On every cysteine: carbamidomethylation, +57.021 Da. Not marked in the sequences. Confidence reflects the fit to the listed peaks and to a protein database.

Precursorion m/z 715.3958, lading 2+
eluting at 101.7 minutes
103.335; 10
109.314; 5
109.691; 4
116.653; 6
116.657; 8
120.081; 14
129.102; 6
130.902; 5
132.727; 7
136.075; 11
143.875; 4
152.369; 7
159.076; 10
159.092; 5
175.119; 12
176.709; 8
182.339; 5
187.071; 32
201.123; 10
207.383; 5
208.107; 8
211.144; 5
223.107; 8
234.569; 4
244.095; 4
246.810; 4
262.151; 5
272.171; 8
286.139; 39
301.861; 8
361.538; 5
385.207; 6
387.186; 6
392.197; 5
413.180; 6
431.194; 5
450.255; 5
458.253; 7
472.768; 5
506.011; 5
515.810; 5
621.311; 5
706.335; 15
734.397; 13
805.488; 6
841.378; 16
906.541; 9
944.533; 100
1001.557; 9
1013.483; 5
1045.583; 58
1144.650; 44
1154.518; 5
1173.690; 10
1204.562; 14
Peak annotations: y1 +R = 175.119 | y2 +P = 272.171 | y3 +W = 458.253 | y4 +Y = 621.311 | y5 +L = 734.397 | y7 +PI = 944.533 | y7++ = 472.768 | y8 +T = 1045.583 | y9 +V = 1144.650 | b2 +DA = 187.071 | b3 +V = 286.139 | b4 +V = 385.207 | a2 = 159.076 | VT internal = 201.123 | PI internal = 211.144 | imm(Y) = 136.075 | imm(W) = 159.092
Top candidate: DAVVTPILYWPR
How sure: 99%
Elemental formula: C69H104N16O17
Matched intensity: 58%
Protein match: Metalloendopeptidase (nas-14, A0A2B4SJS0)
Protein positions: 73-84
Protein's organism: Stylophora pistillata
Stretches of unproven order: D1-A2, P6-I7

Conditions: The analysed material came from Stylophora pistillata. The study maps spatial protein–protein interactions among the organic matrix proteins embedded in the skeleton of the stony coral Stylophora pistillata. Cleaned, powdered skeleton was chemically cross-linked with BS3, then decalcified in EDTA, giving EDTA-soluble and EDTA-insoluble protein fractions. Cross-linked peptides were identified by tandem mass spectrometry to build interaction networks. Sample conditions: material: skeleton (cleaned skeletal powder); treatment: BS3 cross-linking; extract: EDTA-soluble skeletal organic matrix. For digestion, trypsin was used. The mass spectrometer was Q Exactive HF.